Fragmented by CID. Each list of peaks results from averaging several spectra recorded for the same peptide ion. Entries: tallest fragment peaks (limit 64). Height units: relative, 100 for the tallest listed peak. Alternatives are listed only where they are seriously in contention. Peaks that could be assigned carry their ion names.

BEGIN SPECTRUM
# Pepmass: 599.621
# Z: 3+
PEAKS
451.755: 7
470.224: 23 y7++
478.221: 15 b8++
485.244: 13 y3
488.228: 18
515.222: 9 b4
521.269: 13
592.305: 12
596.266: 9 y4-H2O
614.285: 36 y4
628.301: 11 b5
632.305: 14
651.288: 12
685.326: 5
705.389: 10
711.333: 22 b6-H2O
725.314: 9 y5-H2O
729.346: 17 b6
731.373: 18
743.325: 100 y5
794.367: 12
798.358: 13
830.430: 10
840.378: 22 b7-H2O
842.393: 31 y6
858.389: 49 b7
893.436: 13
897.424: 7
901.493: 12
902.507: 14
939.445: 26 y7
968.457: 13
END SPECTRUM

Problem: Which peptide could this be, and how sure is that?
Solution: VYHDLTEPVEEFYR, probability 99%

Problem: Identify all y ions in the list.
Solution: y3, y4, y5, y6 and y7.

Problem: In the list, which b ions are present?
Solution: b4, b5, b6, b7 and b8.

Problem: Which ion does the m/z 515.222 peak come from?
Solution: The annotation at m/z 515.222 is b4, which stands for the first 4 residues (VYHD), charge 1+.

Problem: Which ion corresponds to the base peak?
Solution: The ion y5 accounts for m/z 743.325: the last 5 residues (EEFYR), charge 1+.